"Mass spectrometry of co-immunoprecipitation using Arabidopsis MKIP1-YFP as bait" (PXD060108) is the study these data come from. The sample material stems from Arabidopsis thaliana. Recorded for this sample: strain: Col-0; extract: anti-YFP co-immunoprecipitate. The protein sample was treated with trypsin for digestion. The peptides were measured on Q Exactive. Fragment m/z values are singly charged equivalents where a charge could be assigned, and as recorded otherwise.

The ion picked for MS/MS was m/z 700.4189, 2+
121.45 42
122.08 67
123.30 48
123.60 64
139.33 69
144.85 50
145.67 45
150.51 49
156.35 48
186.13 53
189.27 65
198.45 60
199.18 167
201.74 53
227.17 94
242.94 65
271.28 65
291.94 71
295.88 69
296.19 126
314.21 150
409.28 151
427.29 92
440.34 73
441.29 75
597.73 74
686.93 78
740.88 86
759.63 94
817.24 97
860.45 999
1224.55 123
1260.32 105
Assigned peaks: y7 860.45; a2 199.18; b4-H2O 409.28; b3 314.21; b3-H2O 296.19; b2 227.17; b4 427.29
Rank 1: ILSLLPFLNNQK (prob. 90%)
PTMs: none | Precursor mass error: -0.2 ppm | Share of listed intensity explained: 50% | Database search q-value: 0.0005 | From protein: Small ribosomal subunit protein bS18c (rps18, P56807) | Position in protein: 71-82 | Precursor neutral mass: 1398.823 Da | Order not fixed by the main ion series: P6-K12